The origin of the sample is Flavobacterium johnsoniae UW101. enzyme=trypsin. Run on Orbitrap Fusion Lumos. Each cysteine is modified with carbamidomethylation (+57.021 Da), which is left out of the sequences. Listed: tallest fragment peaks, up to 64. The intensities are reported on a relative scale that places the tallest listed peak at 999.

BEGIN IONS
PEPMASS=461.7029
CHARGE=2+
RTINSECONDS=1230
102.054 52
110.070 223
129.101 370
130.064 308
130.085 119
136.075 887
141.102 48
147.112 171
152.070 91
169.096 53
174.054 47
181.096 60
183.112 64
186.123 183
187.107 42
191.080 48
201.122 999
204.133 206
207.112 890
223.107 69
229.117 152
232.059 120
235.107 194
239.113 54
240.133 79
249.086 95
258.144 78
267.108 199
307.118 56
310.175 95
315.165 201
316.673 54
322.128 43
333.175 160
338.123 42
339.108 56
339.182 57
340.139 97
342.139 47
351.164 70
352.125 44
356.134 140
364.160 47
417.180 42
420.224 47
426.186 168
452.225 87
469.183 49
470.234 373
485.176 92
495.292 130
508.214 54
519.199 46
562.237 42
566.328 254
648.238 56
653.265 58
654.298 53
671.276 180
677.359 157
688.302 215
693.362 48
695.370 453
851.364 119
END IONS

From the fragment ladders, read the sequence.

Precursor: m/z 461.7029; charge: 2+; neutral mass: 921.391 Da.

Beginning at water plus a proton (19.018), read the y ions from the C-terminus:
y1 147.112: +128.094 = K
y2 204.133: +57.021 = G
y3 333.175: +129.042 = E
y4 470.234: +137.059 = H
y? 688.302: +218.068 = a gap (could be A + M(+15.99), or M + S, in either order)
y? 851.364: +163.062 = Y
Last y -> MH+ (whole peptide): 71.03 = A

These steps get as far as AY<gap 218.068>HEGK, leaving the gaps open.

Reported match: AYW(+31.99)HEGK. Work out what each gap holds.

The gap of 218.068 is W(+31.99), calculated 218.069.
Whole peptide: calculated 921.398 Da, measured 921.391.

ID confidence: fairly confident
Peak identities:
- a2, 207.112
- imm Y, 136.075
- y4, 470.234
- y1-H2O, 129.101
- imm H, 110.070
- y5, 688.302
- y2, 204.133
- y3-H2O, 315.165
- int HE, 267.108
- b2, 235.107
- y2-H2O, 186.123
- y5-NH3, 671.276
- y1, 147.112
- y6^2+, 426.186
- y3, 333.175
- int W(+31.99)H, 356.134
- y1-NH3, 130.085
- y6, 851.364
- int W(+31.99)HE, 485.176
- y4-H2O, 452.225
- int YW(+31.99)HE, 648.238
- int HE-CO, 239.113
- imm E, 102.054
- int YW(+31.99)H, 519.199
- y2-NH3, 187.107
- y6-H2O^2+, 417.180